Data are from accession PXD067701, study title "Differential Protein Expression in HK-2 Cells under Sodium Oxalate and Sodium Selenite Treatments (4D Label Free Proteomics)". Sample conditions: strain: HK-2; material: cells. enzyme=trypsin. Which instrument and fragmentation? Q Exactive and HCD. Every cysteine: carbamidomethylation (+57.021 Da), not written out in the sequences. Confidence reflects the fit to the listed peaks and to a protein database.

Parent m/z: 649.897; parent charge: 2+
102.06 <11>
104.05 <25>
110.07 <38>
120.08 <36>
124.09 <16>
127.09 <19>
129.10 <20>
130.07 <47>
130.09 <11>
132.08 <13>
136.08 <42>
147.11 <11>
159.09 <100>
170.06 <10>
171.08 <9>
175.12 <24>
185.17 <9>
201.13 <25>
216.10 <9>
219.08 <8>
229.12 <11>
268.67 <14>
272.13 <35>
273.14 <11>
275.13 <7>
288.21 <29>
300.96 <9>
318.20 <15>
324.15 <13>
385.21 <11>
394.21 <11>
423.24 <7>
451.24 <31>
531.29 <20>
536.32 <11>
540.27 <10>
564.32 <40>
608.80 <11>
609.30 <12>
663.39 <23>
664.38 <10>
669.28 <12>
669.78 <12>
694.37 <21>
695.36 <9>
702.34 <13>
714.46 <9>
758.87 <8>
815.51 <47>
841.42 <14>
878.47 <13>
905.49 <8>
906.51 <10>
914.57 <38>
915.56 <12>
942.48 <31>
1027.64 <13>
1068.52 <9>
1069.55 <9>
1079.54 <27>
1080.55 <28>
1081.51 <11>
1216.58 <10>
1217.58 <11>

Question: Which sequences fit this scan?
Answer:
1. GDVLVTAELILR [secure, 99%]

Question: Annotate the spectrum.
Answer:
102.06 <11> [imm. E]
104.05 <25> [none]
110.07 <38> [none]
120.08 <36> [none]
124.09 <16> [none]
127.09 <19> [none]
129.10 <20> [none]
130.07 <47> [none]
130.09 <11> [none]
132.08 <13> [none]
136.08 <42> [none]
147.11 <11> [none]
159.09 <100> [none]
170.06 <10> [none]
171.08 <9> [none]
175.12 <24> [y1]
185.17 <9> [none]
201.13 <25> [none]
216.10 <9> [none]
219.08 <8> [none]
229.12 <11> [none]
268.67 <14> [none]
272.13 <35> [b3]
273.14 <11> [none]
275.13 <7> [none]
288.21 <29> [y2]
300.96 <9> [none]
318.20 <15> [none]
324.15 <13> [none]
385.21 <11> [b4]
394.21 <11> [none]
423.24 <7> [none]
451.24 <31> [none]
531.29 <20> [none]
536.32 <11> [none]
540.27 <10> [none]
564.32 <40> [none]
608.80 <11> [none]
609.30 <12> [none]
663.39 <23> [none]
664.38 <10> [none]
669.28 <12> [none]
669.78 <12> [none]
694.37 <21> [none]
695.36 <9> [none]
702.34 <13> [none]
714.46 <9> [y6]
758.87 <8> [none]
815.51 <47> [y7]
841.42 <14> [none]
878.47 <13> [none]
905.49 <8> [none]
906.51 <10> [none]
914.57 <38> [y8]
915.56 <12> [none]
942.48 <31> [none]
1027.64 <13> [y9]
1068.52 <9> [none]
1069.55 <9> [none]
1079.54 <27> [none]
1080.55 <28> [none]
1081.51 <11> [none]
1216.58 <10> [none]
1217.58 <11> [none]

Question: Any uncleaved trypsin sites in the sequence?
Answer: None present.

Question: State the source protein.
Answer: Myoferlin (MYOF, Q9NZM1), residues 1261 to 1272.

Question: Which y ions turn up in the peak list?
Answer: y1, y2, y6, y7, y8 and y9.

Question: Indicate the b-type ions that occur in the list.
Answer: b3 and b4.